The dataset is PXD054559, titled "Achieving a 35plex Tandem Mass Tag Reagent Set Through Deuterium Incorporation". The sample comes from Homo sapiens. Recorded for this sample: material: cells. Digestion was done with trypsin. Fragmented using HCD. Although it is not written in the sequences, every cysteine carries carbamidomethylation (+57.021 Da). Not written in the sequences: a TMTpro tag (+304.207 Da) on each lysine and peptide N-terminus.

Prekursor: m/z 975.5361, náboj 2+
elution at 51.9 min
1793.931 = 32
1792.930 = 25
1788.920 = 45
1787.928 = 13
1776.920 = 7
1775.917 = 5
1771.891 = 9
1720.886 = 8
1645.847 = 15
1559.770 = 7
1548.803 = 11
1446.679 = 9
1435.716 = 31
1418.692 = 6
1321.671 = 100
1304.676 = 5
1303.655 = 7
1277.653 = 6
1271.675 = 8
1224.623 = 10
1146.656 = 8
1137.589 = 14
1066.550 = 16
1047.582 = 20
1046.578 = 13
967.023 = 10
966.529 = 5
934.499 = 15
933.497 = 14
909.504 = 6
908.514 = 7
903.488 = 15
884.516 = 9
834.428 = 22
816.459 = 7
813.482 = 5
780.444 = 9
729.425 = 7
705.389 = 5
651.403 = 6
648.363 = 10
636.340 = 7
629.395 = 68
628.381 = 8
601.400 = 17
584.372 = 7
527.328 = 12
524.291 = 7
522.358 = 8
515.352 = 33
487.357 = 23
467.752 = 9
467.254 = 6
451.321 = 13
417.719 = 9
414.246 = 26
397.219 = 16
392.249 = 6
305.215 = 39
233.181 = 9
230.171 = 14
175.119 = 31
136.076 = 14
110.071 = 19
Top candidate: PLNPSAYSSTTLPAAR
Confidence: 0.99
Alternative assignments: nothing close
Mods: only the fixed ones | Chemical formula: C80[13C]7H141N21[15N]2O27 | Matched intensity: 57% | Bonds covered: 13 of 15 | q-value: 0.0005 | Species: Homo sapiens | Precursor neutral mass: 1949.058 Da
Annotation: 136.076 is imm Y | 175.119 is y1 | 305.215 is tag ion | 397.219 is y4-NH3 | 414.246 is y4 | 487.357 is a2 | 515.352 is b2 | 527.328 is y5 | 601.400 is a3 | 628.381 is y6 | 629.395 is b3 | 729.425 is y7 | 813.482 is b5 | 816.459 is y8 | 884.516 is b6 | 903.488 is y9 | 966.529 is precursor-H2O²⁺ | 967.023 is precursor-NH3²⁺ | 1047.582 is b7 | 1066.550 is y10 | 1137.589 is y11 | 1224.623 is y12 | 1303.655 is y13-H2O | 1304.676 is b10-H2O | 1321.671 is y13 | 1418.692 is y14-NH3 | 1435.716 is y14 | 1548.803 is y15